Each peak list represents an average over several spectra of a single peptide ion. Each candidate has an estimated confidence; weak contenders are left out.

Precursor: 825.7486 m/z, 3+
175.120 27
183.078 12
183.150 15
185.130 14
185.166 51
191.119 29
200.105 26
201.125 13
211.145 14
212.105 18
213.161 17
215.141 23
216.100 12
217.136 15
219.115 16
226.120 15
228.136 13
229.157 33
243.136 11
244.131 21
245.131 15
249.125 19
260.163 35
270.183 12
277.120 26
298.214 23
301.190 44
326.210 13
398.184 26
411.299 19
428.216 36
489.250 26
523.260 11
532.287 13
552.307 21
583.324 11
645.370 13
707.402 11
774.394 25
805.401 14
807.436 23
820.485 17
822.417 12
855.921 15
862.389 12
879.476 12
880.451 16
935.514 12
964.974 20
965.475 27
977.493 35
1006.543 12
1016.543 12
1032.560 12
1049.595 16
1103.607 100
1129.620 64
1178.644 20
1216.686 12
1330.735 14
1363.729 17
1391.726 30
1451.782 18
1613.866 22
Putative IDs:
1. VIGM(+15.99)ENAMPWNLPADLAWFKR, low
2. VIGMENAM(+15.99)PWNLPADLAWFKR, low
Fragment matches under the best match: 175.120 (y(1)) | 707.402 (y(5)) | 820.485 (y(6)) | 935.514 (y(7)) | 1006.543 (y(8)) | 1103.607 (y(9)) | 552.307 (y(9)^2) | 1216.686 (y(10)) | 1330.735 (y(11)) | 1613.866 (y(13)) | 807.436 (y(13)^2) | 213.161 (b(2)) | 270.183 (b(3)) | 862.389 (b(8)) | 217.136 (y(3)-17^2) | 185.166 (a(2)) | 398.184 (internal PWN)

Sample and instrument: Organism: Escherichia coli. Dissociation method: HCD.